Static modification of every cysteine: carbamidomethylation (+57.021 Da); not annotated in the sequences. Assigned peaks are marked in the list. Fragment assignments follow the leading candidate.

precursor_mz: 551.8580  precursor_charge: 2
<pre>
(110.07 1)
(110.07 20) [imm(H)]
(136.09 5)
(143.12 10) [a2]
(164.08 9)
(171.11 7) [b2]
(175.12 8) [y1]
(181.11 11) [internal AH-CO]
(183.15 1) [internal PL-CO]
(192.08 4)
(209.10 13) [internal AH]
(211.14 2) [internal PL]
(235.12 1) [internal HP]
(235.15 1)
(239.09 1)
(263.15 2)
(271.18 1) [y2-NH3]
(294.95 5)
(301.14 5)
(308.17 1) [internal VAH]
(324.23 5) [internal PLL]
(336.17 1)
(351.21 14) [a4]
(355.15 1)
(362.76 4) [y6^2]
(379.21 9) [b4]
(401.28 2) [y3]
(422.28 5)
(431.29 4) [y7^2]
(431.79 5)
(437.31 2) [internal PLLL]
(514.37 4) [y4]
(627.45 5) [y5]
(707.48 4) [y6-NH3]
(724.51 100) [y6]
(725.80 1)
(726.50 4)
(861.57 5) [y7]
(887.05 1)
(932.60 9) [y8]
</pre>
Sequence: AVAHPLLLLR
Probability: 99%
Modifications: none
Theoretical neutral mass: 1101.7022 Da
Mass error: -0.7 ppm
Bonds covered: 7 of 9

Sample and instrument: This one is from Homo sapiens. Fragmentation | HCD.